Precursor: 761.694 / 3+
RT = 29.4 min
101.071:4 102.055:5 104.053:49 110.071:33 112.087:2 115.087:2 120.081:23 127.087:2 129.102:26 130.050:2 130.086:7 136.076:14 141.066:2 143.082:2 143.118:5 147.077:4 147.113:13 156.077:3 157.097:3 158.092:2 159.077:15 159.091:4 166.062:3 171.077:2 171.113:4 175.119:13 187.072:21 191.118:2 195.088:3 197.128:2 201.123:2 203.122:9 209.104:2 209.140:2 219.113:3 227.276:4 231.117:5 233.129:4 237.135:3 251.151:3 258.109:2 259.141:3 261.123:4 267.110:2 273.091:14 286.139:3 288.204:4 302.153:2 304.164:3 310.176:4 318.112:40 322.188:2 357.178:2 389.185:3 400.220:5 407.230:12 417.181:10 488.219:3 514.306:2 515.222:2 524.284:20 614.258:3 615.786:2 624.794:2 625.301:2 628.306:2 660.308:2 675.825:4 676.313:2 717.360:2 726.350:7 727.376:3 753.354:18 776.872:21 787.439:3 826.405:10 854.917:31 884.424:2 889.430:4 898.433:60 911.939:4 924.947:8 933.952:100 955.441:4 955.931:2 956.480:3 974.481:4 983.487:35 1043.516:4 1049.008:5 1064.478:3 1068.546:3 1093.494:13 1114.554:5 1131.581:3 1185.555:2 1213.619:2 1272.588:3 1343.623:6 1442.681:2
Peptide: DAMVASGVTTTRPQDNDTFTR, probability 0.99
Modified residues: none | Cleavages seen: 14 of 20 | Measured neutral mass: 2282.060 Da | Residues the ladder does not order: D1-A2, P13-D15, N16-D17, T18-T20
Interpreted peaks: 101.071 imm Q; 104.053 imm M; 112.087 imm R-NH3; 120.081 imm F; 129.102 internal-GV-CO; 143.118 internal-VA-CO; 157.097 internal-GV; 158.092 y1-NH3; 159.077 a2; 171.113 internal-VA; 175.119 y1; 187.072 b2; 201.123 internal-VT; 203.122 internal-MV-CO; 231.117 internal-MV; 259.141 y2-NH3; 302.153 internal-AMV; 318.112 b3; 389.185 a4; 417.181 b4; 488.219 b5; 524.284 y4; 614.258 b7-H2O; 625.301 y10++; 675.825 y11++; 726.350 y12++; 753.354 y6; 776.872 y13++; 826.405 y14++; 854.917 y15++; 889.430 y16-H2O++; 898.433 y16++; 924.947 y17-H2O++; 933.952 y17++; 974.481 y18-H2O++; 983.487 y18++; 1049.008 y19++; 1093.494 y9

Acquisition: Digestion of the proteins employed trypsin. Fragmentation | HCD.